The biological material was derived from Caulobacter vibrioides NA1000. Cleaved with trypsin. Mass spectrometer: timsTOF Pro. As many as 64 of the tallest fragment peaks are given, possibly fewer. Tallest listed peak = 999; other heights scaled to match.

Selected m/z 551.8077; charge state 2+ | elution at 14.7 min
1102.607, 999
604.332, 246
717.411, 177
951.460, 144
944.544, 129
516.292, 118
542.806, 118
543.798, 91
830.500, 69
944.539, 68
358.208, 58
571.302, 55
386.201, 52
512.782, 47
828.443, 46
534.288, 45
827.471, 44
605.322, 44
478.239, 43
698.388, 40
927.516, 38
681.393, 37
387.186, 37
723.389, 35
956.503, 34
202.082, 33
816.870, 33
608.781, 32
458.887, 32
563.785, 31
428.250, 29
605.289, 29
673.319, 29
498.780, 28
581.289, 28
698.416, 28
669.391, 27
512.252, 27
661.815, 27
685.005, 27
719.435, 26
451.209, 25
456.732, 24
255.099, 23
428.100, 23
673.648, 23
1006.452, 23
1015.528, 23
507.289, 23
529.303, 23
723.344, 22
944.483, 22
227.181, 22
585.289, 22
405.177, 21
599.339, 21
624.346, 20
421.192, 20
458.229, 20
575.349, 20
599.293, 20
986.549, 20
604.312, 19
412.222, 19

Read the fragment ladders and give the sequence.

The precursor, m/z 551.8077 with charge state 2+, has neutral mass 1101.601 Da.

Take water plus a proton (19.018) as the start and read the y series from the C-terminus:
y 604.332: +585.314 = a gap, left open
y 717.411: +113.079 = L/I
y 830.500: +113.089 = L/I
y 944.539: +114.039 = N
Delta mass, final y ion to intact peptide (MH+): 158.07 = perhaps A + S, or G + T (order unknown)

b series, read from the N-terminus, beginning at a proton (1.007):
b 386.201: +385.194 = a gap, left open
b 698.416: +312.215 = a gap consistent with R + R
b 827.471: +129.055 = E
b 956.503: +129.032 = E
Going from the last b ion to the whole peptide (MH+ minus water): 128.09 = K

Joining the ladders at b 698.416 and y 604.332: 199.13 = perhaps A + K (order unknown)

Combined: [158.07 Da]NLL[199.13 Da]EEK. These steps give only the mass of each gap. Mass does not tell L from I, so L stands for either.

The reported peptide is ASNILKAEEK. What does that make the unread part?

Gap 158.07 -> AS (158.069)
Gap 199.13 -> KA (199.132)
Calculated mass 1101.603 Da; observed 1101.601 Da.

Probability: 0.99
Peaks accounted for:
358.208	a4
386.201	b4
387.186	y3-18
428.250	int(SNIL)
458.229	y4-18
507.289	y9-18(2+)
516.292	y9(2+)
542.806	precursor-18(2+)
604.332	y5
681.393	b7-17
698.416	b7
717.411	y6
827.471	b8
830.500	y7
927.516	y8-17
944.539	y8
956.503	b9
1102.607	precursor